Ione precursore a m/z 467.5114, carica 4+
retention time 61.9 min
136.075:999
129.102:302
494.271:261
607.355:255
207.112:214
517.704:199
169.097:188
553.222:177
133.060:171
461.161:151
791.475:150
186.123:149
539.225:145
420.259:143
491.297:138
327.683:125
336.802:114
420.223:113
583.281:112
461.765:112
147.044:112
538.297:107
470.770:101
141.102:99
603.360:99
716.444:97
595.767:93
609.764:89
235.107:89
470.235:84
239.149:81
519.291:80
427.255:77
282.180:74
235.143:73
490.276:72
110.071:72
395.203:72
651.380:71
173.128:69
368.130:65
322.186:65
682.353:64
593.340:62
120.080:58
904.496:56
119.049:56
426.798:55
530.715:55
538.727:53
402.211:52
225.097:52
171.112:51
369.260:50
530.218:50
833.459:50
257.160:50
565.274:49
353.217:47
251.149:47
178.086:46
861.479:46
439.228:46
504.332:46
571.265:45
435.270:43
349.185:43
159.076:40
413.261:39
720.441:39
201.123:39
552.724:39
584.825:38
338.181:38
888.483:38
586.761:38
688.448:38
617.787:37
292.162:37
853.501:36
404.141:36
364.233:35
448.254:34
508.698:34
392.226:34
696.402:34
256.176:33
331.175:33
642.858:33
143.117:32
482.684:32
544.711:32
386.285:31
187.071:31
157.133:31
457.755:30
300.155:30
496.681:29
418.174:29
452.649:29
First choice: YAGKYVPAIAHLIHSLN - 0.99
Monoisotopic mass: 1866.0152 Da | Error: +0.7 ppm | Backbone bonds with an ion: 10 of 16 | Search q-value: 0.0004 | Measured neutral mass: 1866.016 Da | Order not fixed by the main ion series: Y1-A2, G3-K4, P7-I9, H14-L16
Fragment assignments: 133.060 [y(1)] | 470.235 [y(4)] | 292.162 [y(5) 2+] | 696.402 [y(6)] | 833.459 [y(7)] | 904.496 [y(8)] | 593.340 [y(11) 2+] | 235.107 [b(2)] | 420.223 [b(4)] | 583.281 [b(5)] | 682.353 [b(6)] | 642.858 [b(12) 2+] | 584.825 [y(11)-NH3 2+] | 402.211 [b(4)-H2O] | 565.274 [b(5)-H2O] | 207.112 [a(2)] | 392.226 [a(4)] | 257.160 [int AGK] | 282.180 [int PAI] | 322.186 [int IAH] | 338.181 [int IHS] | 349.185 [int GKY] | 353.217 [int PAIA] | 364.233 [int HLI] | 435.270 [int IAHL] | 448.254 [int GKYV] | 490.276 [int PAIAH] | 603.360 [int PAIAHL] | 110.071 [imm. H] | 136.075 [imm. Y]

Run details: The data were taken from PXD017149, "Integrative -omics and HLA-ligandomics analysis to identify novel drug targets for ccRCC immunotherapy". The sample originates from Homo sapiens. Sample details: material: tumor tissue; clinical group: clear cell renal cell carcinoma; extract: HLA class II peptides (Tü39 and L243 immunoprecipitation). The spectra come from peptides that were not subjected to protease digestion. Fragment spectra were generated by HCD and measured on LTQ Orbitrap.